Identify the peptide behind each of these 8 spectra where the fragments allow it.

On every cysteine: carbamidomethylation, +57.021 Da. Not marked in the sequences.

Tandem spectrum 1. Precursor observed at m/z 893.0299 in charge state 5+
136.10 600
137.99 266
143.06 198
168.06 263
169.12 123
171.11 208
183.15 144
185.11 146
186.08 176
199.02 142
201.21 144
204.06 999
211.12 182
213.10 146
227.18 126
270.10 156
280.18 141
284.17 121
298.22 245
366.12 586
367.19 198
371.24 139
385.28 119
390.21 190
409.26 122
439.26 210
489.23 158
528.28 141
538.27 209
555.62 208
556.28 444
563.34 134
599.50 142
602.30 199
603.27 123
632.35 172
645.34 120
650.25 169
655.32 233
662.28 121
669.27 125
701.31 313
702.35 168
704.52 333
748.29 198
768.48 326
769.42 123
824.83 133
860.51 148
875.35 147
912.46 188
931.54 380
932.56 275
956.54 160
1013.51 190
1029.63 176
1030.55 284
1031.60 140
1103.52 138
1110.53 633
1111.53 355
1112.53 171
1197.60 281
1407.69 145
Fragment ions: none
Peptide call: unknown

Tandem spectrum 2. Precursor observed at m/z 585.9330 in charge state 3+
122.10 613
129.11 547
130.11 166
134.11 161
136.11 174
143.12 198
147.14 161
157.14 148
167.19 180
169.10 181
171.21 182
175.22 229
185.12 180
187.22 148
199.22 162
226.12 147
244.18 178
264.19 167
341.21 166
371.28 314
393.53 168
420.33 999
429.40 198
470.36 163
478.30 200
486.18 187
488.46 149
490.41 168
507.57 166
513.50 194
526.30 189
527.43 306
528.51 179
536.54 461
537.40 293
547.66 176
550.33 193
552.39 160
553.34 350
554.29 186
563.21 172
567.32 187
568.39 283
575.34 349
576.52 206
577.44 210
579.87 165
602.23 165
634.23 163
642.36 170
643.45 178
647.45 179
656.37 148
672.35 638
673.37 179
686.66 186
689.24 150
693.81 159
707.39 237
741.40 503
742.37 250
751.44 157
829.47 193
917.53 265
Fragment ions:
175.22	y1
478.30	y4
575.34	y5
420.33	y7++
707.39	b7
917.53	b9
157.14	y1-H2O
371.28	y7-H3PO4++
553.34	p-H3PO4+++
Peptide call: TSSKESSPIPS[+79.9663]PTSDR [0.98]
Chemical formula: C68H115N20O32P; Bond coverage: 5 of 15

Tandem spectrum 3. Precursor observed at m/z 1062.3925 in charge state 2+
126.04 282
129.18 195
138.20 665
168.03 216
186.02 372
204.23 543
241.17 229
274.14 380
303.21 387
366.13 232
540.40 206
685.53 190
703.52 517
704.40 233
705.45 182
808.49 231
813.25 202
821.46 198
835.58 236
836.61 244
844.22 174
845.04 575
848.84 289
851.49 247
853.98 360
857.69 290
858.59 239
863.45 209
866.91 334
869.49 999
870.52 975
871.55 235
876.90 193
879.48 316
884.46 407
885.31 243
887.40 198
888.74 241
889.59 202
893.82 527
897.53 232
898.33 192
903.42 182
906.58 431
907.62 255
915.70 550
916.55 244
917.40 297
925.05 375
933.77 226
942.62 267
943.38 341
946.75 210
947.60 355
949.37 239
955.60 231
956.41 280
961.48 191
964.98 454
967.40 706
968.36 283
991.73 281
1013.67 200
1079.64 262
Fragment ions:
303.21	y2
703.52	y6
967.40	y8
845.04	y14++
853.98	b14++
129.18	y1-H2O
685.53	y6-H2O
869.49	y8-H3PO4
1079.64	y10-H3PO4
879.48	y15-H3PO4++
241.17	a2
1013.67	p-H3PO4++
704.40	y6 isotope
968.36	y8 isotope
Peptide call: TS[+79.9663]S[+79.9663]KESS[+79.9663]PIPS[+79.9663]PTSDRK [0.15] / T[+79.9663]SS[+79.9663]KESS[+79.9663]PIPS[+79.9663]PTSDRK [0.15] / T[+79.9663]S[+79.9663]SKESS[+79.9663]PIPS[+79.9663]PTSDRK [0.15] / TS[+79.9663]SKES[+79.9663]S[+79.9663]PIPS[+79.9663]PTSDRK [0.05] / another sequence or form [0.50]
Same sequence; the site is what is uncertain.

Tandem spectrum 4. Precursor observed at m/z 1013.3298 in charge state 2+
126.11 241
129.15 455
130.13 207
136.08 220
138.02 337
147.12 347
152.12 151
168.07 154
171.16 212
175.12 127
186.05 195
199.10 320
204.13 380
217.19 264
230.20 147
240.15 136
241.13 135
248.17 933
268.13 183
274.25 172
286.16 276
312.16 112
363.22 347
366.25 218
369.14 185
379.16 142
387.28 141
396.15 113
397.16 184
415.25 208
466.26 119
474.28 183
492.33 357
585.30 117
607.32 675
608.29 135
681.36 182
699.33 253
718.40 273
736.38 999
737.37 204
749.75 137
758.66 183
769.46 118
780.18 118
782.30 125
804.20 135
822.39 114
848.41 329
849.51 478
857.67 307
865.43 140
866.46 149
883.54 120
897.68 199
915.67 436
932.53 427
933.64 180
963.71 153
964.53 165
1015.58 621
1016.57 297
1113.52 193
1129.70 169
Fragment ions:
147.12	y1
248.17	y2
363.22	y3
492.33	y4
607.32	y5
736.38	y6
849.51	y7
217.19	b2
129.15	y1-H2O
230.20	y2-H2O
474.28	y4-H2O
718.40	y6-H2O
932.53	y8-H3PO4
1113.52	y9-H2O
199.10	b2-H2O
286.16	b3-H3PO4
415.25	b4-H3PO4
964.53	p-H3PO4++
608.29	y5 isotope
737.37	y6 isotope
933.64	y8-H3PO4 isotope
Peptide call: ESS[+79.9663]EST[+79.9663]NTT[+79.9663]IEDEDTK [0.15] / ESS[+79.9663]ES[+79.9663]TNTT[+79.9663]IEDEDTK [0.15] / ESS[+79.9663]ESTNT[+79.9663]T[+79.9663]IEDEDTK [0.10] / ESS[+79.9663]EST[+79.9663]NT[+79.9663]TIEDEDTK [0.10] / another sequence or form [0.50]
Same sequence; the site is what is uncertain.

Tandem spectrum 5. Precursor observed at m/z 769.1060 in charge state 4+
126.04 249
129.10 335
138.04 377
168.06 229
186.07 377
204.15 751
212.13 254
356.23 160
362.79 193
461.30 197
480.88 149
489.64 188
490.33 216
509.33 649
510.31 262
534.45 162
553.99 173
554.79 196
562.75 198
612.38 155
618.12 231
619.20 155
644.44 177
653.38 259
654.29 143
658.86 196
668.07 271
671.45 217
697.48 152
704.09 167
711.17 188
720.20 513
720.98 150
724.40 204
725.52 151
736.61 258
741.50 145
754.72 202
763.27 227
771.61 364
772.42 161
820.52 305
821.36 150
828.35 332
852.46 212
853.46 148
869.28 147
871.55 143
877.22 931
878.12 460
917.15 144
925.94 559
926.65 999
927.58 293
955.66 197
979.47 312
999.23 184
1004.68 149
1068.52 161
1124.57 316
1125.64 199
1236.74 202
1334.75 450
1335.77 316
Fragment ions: none
Peptide call: unknown

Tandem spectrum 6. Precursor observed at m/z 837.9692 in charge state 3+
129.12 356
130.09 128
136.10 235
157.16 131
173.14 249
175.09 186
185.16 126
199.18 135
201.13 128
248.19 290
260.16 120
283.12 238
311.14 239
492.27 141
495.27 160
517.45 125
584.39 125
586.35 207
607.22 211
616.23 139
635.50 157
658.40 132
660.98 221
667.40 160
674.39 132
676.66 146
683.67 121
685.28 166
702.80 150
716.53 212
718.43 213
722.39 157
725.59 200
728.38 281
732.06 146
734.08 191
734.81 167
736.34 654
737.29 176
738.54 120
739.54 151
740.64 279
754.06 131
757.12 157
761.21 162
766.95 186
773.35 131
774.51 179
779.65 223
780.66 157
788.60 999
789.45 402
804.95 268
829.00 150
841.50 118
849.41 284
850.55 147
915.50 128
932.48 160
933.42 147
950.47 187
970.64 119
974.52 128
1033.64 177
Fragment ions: none
Peptide call: no reliable match

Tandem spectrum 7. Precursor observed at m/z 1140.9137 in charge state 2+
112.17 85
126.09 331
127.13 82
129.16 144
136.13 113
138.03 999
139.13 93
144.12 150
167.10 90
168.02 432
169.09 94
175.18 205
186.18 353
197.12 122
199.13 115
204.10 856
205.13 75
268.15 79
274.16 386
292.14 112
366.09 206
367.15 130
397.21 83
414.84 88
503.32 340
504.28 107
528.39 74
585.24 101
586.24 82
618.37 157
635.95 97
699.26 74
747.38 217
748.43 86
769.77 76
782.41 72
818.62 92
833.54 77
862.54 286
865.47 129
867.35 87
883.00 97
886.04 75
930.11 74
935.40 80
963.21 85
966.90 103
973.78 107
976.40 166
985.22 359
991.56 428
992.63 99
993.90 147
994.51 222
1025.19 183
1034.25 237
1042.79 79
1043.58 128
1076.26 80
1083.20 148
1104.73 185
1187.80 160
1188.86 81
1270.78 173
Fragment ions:
175.18	y1
274.16	y2
503.32	y4
618.37	y5
747.38	y6
862.54	y7
991.56	y8
1104.73	y9
1187.80	y10-H3PO4
199.13	b2-H3PO4
366.09	b3-H3PO4
867.35	a7
504.28	y4 isotope
748.43	y6 isotope
992.63	y8 isotope
1188.86	y10-H3PO4 isotope
Peptide call: ES[+79.9663]S[+79.9663]ESTNTT[+79.9663]IEDEDTKVR [0.10] / ES[+79.9663]S[+79.9663]EST[+79.9663]NTTIEDEDTKVR [0.10] / ES[+79.9663]S[+79.9663]ES[+79.9663]TNTTIEDEDTKVR [0.10] / ESS[+79.9663]ES[+79.9663]TNTT[+79.9663]IEDEDTKVR [0.05] / another sequence or form [0.65]
Same sequence; the site is what is uncertain.

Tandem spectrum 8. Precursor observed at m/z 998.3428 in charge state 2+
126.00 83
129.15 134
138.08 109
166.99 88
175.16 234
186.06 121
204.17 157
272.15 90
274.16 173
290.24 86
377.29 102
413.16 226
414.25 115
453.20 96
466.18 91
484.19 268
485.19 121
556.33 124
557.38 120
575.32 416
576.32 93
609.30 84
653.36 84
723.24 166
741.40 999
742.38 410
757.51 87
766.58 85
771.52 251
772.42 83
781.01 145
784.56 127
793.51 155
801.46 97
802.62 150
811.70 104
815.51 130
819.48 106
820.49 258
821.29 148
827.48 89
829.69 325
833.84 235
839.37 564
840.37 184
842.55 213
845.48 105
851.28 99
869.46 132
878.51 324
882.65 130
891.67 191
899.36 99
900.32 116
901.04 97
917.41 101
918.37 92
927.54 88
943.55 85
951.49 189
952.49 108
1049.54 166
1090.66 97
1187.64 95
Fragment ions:
175.16	y1
290.24	y2
377.29	y3
575.32	y5
839.37	y7
952.49	y8
1049.54	y9
484.19	b4
272.15	y2-H2O
741.40	y7-H3PO4
951.49	y9-H3PO4
815.51	y14-H3PO4++
466.18	b4-H2O
576.32	y5 isotope
840.37	y7 isotope
Peptide call: TS[+79.9663]SKES[+79.9663]S[+79.9663]PIPS[+79.9663]PTSDR [0.35] / T[+79.9663]SSKES[+79.9663]S[+79.9663]PIPS[+79.9663]PTSDR [0.20] / TSS[+79.9663]KES[+79.9663]S[+79.9663]PIPS[+79.9663]PTSDR [0.15] / T[+79.9663]SS[+79.9663]KESS[+79.9663]PIPS[+79.9663]PTSDR [0.10] / another sequence or form [0.20]
Same sequence; the site is what is uncertain.

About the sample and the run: The sample was taken from Homo sapiens. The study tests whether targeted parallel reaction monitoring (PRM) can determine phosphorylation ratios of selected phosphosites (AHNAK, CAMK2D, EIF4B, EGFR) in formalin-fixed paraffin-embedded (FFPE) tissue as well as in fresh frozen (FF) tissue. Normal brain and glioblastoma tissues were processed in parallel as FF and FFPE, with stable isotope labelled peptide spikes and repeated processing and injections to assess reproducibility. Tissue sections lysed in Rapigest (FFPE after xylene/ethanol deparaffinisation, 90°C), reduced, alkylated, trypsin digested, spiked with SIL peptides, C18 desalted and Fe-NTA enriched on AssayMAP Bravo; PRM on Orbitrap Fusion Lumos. Tandem mass spectra were obtained on Orbitrap Fusion Lumos. Fragment tolerance: 0.5 m/z.